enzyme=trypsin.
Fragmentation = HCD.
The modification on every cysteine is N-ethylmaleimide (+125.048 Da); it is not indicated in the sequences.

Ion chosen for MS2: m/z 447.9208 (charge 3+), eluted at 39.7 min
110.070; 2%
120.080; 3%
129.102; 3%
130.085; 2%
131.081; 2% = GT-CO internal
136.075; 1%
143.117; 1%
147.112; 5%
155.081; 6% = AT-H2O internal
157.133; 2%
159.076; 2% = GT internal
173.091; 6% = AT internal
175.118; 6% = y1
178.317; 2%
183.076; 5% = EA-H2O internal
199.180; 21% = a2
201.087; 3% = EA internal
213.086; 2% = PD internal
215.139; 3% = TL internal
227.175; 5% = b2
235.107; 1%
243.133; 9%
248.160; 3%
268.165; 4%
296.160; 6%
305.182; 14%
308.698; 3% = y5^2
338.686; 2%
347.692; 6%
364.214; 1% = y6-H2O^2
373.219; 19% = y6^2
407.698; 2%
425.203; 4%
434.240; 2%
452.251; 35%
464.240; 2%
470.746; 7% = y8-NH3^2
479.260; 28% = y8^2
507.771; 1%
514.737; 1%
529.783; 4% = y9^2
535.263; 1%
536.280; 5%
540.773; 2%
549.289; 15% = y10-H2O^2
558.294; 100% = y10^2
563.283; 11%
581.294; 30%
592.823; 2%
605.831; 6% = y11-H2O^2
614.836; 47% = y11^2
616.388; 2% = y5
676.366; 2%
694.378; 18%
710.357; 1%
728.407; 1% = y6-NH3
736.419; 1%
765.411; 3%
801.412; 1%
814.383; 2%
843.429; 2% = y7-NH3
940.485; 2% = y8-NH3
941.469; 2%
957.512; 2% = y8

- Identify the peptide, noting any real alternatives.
  - ILGTPDEATLRR, 99%

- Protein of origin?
  Negative regulator of the PHO system (Rt10032_c07g3125, A0A511KFF7, Rhodotorula toruloides), residues 217 to 228 (not unique: other genes encoding it, 2).

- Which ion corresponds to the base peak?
  The peak at m/z 558.294 belongs to y10^2, i.e. the last 10 residues (GTPDEATLRR), charge 2+.

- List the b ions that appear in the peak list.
  b2.

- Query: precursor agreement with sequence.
  Calc. m/z 447.9210, error -0.5 ppm.